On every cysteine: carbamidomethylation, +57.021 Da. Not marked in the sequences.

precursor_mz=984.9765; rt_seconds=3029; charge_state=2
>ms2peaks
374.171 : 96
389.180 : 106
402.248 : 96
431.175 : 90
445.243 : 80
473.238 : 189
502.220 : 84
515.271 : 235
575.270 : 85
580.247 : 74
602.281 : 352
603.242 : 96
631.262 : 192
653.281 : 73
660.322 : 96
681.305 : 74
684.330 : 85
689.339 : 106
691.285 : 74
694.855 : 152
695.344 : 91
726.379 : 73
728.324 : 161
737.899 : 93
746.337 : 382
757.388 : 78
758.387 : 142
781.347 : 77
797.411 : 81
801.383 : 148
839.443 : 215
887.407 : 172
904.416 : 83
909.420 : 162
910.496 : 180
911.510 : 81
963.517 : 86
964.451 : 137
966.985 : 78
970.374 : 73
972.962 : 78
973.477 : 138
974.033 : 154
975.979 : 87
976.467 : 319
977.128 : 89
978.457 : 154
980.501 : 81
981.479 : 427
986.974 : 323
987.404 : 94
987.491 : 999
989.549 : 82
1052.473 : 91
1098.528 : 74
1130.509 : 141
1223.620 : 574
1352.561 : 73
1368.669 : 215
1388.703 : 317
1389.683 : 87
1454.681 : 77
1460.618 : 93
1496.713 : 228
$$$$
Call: FPEVEGSPSEAPQVGPWR
How sure: 90%
Precursor error: +0.4 ppm | Intensity explained: 34% | Bond coverage: 7 of 17 | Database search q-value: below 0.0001 | Neutral mass: 1967.938 Da | Residues the ladder does not order: F1-E3, G6-S7, P8-E10, P12-V14, G15-R18
Annotation:
mz,ion
515.27,y(4)
839.44,y(7)
910.50,y(8)
1223.62,y(11)
684.33,y(13)++
1496.71,y(14)
374.17,b(3)
473.24,b(4)
602.28,b(5)
746.34,b(7)
1130.51,b(11)
1454.68,b(14)
728.32,b(7)-H2O
445.24,a(4)
975.98,parent-H2O++
976.47,parent-NH3++

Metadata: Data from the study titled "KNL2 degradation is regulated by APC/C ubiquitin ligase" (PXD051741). Organism(s): Arabidopsis thaliana. Experimental condition: extract: IgG bead affinity purification, in-gel tryptic digest. The protease here was trypsin. What were the spectra measured on? maXis.